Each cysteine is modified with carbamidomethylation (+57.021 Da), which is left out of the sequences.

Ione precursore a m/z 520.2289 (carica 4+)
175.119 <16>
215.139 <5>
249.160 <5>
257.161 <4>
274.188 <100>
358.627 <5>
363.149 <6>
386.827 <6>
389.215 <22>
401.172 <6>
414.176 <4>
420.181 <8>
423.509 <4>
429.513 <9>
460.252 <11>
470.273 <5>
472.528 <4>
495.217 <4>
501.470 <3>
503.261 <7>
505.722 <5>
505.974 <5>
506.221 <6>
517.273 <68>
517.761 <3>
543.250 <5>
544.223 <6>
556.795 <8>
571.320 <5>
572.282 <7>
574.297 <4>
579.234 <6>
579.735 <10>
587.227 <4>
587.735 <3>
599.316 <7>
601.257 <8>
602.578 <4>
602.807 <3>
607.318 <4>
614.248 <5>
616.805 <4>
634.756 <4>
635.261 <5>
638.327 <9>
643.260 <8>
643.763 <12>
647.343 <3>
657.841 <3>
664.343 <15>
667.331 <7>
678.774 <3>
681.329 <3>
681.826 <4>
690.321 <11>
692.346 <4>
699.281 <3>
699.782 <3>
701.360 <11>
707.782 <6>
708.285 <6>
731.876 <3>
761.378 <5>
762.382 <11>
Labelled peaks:
175.119 y1
274.188 y2
389.215 y3
460.252 y4
517.273 y5
664.343 y6
470.273 b4
599.316 b5
762.382 b6
579.234 b9++
643.260 b10++
707.782 b11++
635.261 b16+++
257.161 y2-NH3
215.139 a2
571.320 a5
643.763 b10++ iso1
708.285 b11++ iso1
ID: LEAREYRDAQEFGADVR with an iron(III) ion in place of three protons (+52.911 Da); the site is not settled (prob. 90%)
Protein: Bromodomain-containing protein 4 (BRD4, O60885) | Residues: 407-423 | Measured neutral mass: 2076.886 Da

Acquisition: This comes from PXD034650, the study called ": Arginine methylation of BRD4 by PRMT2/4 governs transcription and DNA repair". The sample was prepared from Homo sapiens. Conditions of this sample: strain: HEK293T; material: Myc-BRD4 immunoprecipitate gel band; genotype: overexpression of Myc-BRD4. The protein sample was treated with trypsin for digestion. Which instrument and fragmentation? Orbitrap Fusion Lumos and HCD.